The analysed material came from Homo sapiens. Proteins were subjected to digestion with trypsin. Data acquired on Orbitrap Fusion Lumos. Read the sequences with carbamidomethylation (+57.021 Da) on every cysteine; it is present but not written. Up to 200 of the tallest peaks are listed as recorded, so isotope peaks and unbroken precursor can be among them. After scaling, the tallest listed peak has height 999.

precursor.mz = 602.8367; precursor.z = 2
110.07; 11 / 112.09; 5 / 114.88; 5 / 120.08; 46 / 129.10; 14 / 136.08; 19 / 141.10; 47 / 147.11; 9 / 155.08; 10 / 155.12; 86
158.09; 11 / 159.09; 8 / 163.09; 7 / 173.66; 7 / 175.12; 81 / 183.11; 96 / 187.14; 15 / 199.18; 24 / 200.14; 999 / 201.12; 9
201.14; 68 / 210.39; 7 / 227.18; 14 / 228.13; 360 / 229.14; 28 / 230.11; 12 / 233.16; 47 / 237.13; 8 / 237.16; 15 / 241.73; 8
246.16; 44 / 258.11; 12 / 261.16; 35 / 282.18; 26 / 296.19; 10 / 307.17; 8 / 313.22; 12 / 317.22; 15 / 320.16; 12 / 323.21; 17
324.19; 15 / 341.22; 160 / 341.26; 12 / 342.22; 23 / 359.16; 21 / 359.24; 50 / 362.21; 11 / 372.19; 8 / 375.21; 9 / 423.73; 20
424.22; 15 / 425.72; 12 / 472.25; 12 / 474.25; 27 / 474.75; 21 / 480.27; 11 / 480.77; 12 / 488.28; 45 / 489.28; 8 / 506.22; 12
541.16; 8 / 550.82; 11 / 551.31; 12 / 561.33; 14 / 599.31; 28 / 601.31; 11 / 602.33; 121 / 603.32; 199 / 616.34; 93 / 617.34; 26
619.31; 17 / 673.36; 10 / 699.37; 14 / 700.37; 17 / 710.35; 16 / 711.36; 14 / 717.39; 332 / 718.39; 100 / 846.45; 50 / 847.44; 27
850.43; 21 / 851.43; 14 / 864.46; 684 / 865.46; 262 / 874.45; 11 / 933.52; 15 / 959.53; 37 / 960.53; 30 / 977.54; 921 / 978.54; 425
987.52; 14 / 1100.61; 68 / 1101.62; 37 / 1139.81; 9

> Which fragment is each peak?
mz,ion
175.12,y1 +R
246.16,y2 +A
359.24,y3 +L
616.34,y5 +QE
864.46,y7 +FT
977.54,y8 +L
228.13,b2 +NI
341.22,b3 +L
488.28,b4 +F
717.39,b6 +TQ
959.53,b8 +EL
158.09,y1-NH3
599.31,y5-NH3
423.73,y7-H2O^2
480.27,y8-H2O^2
323.21,b3-H2O
324.19,b3-NH3
700.37,b6-NH3
200.14,a2
313.22,a3
199.18,internal-IL-CO
227.18,internal-IL
230.11,internal-TQ
233.16,internal-LF-CO
258.11,internal-QE
261.16,internal-LF
359.16,internal-TQE
362.21,internal-LFT
506.22,internal-FTQE
112.09,imm R-NH3
120.08,imm F
201.14,a2 iso1
229.14,b2 iso1
342.22,b3 iso1
424.22,y7-H2O^2 iso1
489.28,b4 iso1
617.34,y5 iso1
718.39,b6 iso1
865.46,y7 iso1
960.53,b8 iso1
978.54,y8 iso1

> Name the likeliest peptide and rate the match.
#1 NILFTQELAR, probability 99%